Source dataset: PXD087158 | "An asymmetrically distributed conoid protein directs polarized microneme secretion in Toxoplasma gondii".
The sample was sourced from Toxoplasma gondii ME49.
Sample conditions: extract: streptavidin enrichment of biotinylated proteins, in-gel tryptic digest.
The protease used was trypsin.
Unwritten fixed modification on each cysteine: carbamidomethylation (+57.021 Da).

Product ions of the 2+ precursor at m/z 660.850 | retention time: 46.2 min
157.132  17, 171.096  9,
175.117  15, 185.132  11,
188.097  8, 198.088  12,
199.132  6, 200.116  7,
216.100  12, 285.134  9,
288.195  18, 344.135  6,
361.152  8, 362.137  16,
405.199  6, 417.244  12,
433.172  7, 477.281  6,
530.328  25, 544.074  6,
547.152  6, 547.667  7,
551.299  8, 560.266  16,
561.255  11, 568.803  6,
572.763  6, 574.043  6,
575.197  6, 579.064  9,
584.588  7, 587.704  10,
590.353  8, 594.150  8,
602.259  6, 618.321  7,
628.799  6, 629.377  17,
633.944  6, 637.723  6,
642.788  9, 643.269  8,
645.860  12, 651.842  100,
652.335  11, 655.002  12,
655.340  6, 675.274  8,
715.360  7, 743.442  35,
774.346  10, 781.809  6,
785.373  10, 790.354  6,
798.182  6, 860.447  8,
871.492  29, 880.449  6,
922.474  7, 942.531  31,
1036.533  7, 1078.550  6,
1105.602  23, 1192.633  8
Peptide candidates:
1) QSYAQNVLELR [very strong, 99%]
Elemental formula: C57H93N17O19
Intensity explained: 48%
Bond coverage: 8 of 10
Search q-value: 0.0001
Source protein: Coatomer subunit delta (TGME49_221522, S8F7Y2)
Protein positions: 398-408
Taxon: Toxoplasma gondii
Neutral mass: 1319.685 Da
Order not fixed by the main ion series: N6-V7, E9-L10
Peaks accounted for: [(175.117, "y1"), (417.244, "y3"), (530.328, "y4"), (743.442, "y6"), (871.492, "y7"), (942.531, "y8"), (1105.602, "y9"), (1192.633, "y10"), (216.100, "b2"), (198.088, "b2-H2O"), (361.152, "b3-H2O"), (362.137, "b3-NH3"), (433.172, "b4-NH3"), (675.274, "b6-NH3"), (774.346, "b7-NH3"), (651.842, "precursor-H2O^2"), (652.335, "precursor-NH3^2")]